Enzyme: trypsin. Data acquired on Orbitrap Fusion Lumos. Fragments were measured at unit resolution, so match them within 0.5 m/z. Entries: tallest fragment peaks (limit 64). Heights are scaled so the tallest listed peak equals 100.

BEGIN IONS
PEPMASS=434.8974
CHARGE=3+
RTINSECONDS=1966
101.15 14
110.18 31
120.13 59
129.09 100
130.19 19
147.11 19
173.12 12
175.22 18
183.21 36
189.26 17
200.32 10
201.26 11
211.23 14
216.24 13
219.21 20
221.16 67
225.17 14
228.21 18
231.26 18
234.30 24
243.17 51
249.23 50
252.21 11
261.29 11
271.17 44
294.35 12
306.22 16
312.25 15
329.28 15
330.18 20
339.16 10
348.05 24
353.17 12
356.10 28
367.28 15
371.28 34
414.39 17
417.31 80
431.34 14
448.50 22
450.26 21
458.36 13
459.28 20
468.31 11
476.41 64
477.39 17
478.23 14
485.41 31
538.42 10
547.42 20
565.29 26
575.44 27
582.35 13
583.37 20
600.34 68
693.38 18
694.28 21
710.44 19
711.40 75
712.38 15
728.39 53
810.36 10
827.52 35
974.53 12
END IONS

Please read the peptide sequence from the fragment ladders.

The 3+ precursor ion, m/z 434.8974, has neutral mass 1301.670 Da.

The y ions, taken from the C-terminus, build up from water plus a proton (19.018):
y1 147.11: +128.09 = K/Q
y2 234.30: +87.19 = S
y3 371.28: +136.98 = H
y4 485.41: +114.13 = N
y5 600.34: +114.93 = D
y6 728.39: +128.05 = K/Q
y7 827.52: +99.13 = V
y8 974.53: +147.01 = F
Difference between MH+ and the last y ion: 328.15 = unidentified residues

b series, reading in from the N-terminus, initial value a proton (1.007):
b2 228.21: +227.20 = a gap (could be A + R, or K/Q + V, or L/I + N, in either order)
b3 329.28: +101.07 = T
b4 476.41: +147.13 = F
b5 575.44: +99.03 = V

Sequence with mass gaps: {227.20}TFV(K/Q)DNHS(K/Q).

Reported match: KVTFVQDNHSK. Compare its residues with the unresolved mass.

The gap of 227.20 is KV, calculated 227.163.
The peptide's calculated mass is 1301.673 Da.

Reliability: 99%
Peak identities: 101.15 -> a1, 110.18 -> H immonium, 120.13 -> F immonium, 147.11 -> y1, 200.32 -> a2, 211.23 -> b2-17, 216.24 -> y2-18, 228.21 -> b2, 234.30 -> y2, 312.25 -> b3-17, 329.28 -> b3, 371.28 -> y3, 414.39 -> y7^2, 468.31 -> y4-17, 476.41 -> b4, 477.39 -> b4 13C, 485.41 -> y4, 538.42 -> y9^2, 575.44 -> b5, 583.37 -> y5-17, 600.34 -> y5, 710.44 -> y6-18, 728.39 -> y6, 827.52 -> y7, 974.53 -> y8